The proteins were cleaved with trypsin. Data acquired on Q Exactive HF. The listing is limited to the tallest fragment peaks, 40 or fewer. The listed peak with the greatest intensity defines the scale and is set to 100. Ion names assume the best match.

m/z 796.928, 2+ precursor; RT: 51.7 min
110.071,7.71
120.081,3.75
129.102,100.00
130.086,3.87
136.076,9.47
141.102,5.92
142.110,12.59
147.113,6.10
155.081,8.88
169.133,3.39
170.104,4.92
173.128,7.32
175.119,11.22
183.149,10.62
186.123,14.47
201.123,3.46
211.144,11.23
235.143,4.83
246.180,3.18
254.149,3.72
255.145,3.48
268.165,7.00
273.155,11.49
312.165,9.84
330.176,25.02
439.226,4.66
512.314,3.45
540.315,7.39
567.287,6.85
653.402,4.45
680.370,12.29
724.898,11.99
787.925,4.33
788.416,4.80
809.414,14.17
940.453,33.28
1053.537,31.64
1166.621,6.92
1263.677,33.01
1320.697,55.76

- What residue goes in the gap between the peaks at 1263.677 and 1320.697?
  The residue matching the gap of 57.020 is glycine (G), residue mass 57.021.

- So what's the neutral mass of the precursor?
  Take the m/z, subtract 1.00728, multiply what remains by 2, and you get 1591.841 Da.

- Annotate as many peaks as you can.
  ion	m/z
y1 +R	175.12
y3 +TY	439.23
y4 +Q	567.29
y5 +L	680.37
y6 +E	809.41
y7 +M	940.45
y8 +L	1053.54
y9 +I	1166.62
y10 +P	1263.68
y11 +G	1320.70
y12++ +K	724.90
b3 +SGK	273.16
b4 +G	330.18
b6 +PI	540.32
b7 +L	653.40
b3-H2O	255.15
b4-H2O	312.17
precursor-H2O++	787.93
precursor-NH3++	788.42
internal-GP	155.08
internal-PI-CO	183.15
internal-GK	186.12
internal-PI	211.14
internal-GPI	268.17
imm Y	136.08

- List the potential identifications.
  * SGKGPILMELQTYR, 99%